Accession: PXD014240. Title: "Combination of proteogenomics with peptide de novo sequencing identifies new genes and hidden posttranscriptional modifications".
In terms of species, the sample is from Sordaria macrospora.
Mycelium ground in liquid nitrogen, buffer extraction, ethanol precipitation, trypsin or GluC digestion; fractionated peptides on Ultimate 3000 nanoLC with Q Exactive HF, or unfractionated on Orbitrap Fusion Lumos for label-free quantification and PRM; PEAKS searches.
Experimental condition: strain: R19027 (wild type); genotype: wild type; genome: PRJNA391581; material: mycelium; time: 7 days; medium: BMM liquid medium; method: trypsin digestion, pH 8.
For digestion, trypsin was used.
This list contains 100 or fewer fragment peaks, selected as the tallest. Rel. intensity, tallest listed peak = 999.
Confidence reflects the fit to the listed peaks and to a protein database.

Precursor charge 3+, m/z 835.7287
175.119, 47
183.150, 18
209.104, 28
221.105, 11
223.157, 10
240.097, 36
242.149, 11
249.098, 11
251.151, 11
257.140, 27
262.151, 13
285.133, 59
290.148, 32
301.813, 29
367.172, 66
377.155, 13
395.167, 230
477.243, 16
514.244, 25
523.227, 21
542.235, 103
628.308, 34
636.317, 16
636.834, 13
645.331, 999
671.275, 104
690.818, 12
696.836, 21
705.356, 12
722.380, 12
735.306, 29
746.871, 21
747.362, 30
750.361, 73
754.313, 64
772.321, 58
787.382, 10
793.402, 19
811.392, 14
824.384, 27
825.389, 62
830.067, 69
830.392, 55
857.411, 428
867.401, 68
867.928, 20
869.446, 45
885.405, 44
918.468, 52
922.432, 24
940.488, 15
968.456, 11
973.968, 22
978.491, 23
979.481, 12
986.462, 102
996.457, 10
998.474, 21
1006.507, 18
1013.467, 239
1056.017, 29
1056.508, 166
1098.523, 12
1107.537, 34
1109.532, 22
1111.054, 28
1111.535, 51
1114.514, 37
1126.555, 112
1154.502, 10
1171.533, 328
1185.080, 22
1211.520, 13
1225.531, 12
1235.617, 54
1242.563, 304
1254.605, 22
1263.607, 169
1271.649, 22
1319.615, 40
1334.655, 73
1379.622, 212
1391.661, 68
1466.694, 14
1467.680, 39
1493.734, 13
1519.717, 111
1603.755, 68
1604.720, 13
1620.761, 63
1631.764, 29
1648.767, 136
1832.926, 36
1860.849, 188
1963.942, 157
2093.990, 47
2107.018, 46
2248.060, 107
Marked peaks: 175.119 -> y1, 262.151 -> y2, 477.243 -> y4, 645.331 -> y6, 857.411 -> y8, 986.462 -> y9, 1114.514 -> y10, 1171.533 -> y11, 1242.563 -> y12, 1379.622 -> y13, 746.871 -> y14++, 1620.761 -> y15, 1963.942 -> y18, 1056.017 -> y19++, 2248.060 -> y20, 395.167 -> b3, 542.235 -> b4, 671.275 -> b5, 772.321 -> b6, 885.405 -> b7, 1013.467 -> b8, 1126.555 -> b9, 1263.607 -> b10, 1334.655 -> b11, 1391.661 -> b12, 1519.717 -> b13, 1648.767 -> b14, 1860.849 -> b16, 628.308 -> y6-NH3, 968.456 -> y9-H2O, 1154.502 -> y11-NH3, 1225.531 -> y12-NH3, 1603.755 -> y15-NH3, 973.968 -> y18-NH3++, 2093.990 -> y19-NH3, 240.097 -> b2-H2O, 377.155 -> b3-H2O, 754.313 -> b6-H2O, 867.401 -> b7-H2O, 996.457 -> b8-NH3, 1109.532 -> b9-NH3, 1631.764 -> b14-NH3, 922.432 -> b16-NH3++, 1056.508 -> b19-H2O++, 367.172 -> a3, 514.244 -> a4, 1235.617 -> a10, 830.067 -> prec-NH3+++, 209.104 -> internal-HA, 223.157 -> internal-LH-CO, 242.149 -> internal-LQ, 251.151 -> internal-LH, 257.140 -> internal-HF-CO, 285.133 -> internal-HF
Proposed sequence: (+42.01)-SQHFETLQLHAGQEPDPATNSR
P(correct): 99%
Calculated mass: 2504.1680 Da; Error: -1.5 ppm; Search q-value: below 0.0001; Source protein: O-acetylhomoserine aminocarboxypropyltransferase (SMACR_02379, A0A8S8ZSU4); Position in protein: 2-23; Organism: Sordaria macrospora; Observed mass: 2504.164 Da